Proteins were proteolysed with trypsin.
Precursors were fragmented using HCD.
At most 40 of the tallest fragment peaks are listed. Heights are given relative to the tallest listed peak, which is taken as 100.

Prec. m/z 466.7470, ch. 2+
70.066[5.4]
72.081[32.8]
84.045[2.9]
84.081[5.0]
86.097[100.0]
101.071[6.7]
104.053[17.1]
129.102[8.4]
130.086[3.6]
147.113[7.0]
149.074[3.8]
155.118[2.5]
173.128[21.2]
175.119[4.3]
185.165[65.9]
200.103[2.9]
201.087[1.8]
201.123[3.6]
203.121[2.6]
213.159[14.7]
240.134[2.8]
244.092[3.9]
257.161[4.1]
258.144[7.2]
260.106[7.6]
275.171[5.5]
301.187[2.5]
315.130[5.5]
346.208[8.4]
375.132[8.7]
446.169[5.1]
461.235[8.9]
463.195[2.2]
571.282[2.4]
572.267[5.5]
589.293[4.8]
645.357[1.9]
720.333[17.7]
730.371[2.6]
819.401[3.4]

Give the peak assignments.
72.081 imm V, 84.045 imm Q-NH3, 84.081 imm K-NH3, 86.097 imm L/I, 101.071 imm Q, 104.053 imm M, 129.102 y1-H2O+, 130.086 y1-NH3+, 147.113 y1+, 185.165 a2+, 200.103 internal-AQ, 213.159 b2+, 244.092 internal-QD, 257.161 y2-H2O+, 258.144 y2-NH3+, 260.106 internal-MQ, 275.171 y2+, 315.130 internal-QDA, 346.208 y3+, 375.132 internal-MQD, 446.169 internal-MQDA, 461.235 y4+, 571.282 y5-H2O+, 572.267 y5-NH3+, 589.293 y5+, 720.333 y6+, 819.401 y7+

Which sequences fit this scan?
LVMQDAQK, 99%